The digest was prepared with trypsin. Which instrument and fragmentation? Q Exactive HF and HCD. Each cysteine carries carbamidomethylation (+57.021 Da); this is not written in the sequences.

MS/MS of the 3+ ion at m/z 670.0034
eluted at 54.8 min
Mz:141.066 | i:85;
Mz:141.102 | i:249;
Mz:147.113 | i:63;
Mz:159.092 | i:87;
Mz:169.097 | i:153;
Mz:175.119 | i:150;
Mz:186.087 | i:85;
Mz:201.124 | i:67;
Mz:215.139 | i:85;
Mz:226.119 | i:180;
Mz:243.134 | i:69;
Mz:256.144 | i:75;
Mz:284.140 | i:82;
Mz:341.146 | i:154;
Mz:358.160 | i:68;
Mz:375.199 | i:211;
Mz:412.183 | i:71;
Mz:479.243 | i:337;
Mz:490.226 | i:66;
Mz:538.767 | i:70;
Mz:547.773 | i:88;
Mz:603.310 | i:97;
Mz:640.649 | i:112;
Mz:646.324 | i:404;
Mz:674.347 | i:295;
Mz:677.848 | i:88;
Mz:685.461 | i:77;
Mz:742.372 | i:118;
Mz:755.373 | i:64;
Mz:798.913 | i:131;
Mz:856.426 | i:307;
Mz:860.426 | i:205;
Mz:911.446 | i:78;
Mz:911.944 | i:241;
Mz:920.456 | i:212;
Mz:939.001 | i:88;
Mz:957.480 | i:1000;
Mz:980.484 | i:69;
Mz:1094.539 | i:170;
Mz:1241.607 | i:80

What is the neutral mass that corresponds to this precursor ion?
Result 2006.988 Da; calc: (m/z − 1.00728) × 3.

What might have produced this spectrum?
APQDLELFHPWALDAER 99%

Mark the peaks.
a2 (141.102); Imm-W (159.092); b2 (169.097); y1 (175.119); internal LE-CO (215.139); internal PQ (226.119); internal LE (243.134); internal PW-CO (256.144); internal PW (284.140); internal PQD (341.146); internal DLE (358.160); y3 (375.199); b4 (412.183); y8^2+ (479.243); y4 (490.226); y9-H2O^2+ (538.767); y9^2+ (547.773); y5 (603.310); y16^3+ (646.324); y6 (674.347); y11^2+ (677.848); y12^2+ (742.372); y13^2+ (798.913); y14^2+ (856.426); y7 (860.426); y15-H2O^2+ (911.446); y15-NH3^2+ (911.944); y15^2+ (920.456); y8 (957.480); y9 (1094.539); y10 (1241.607)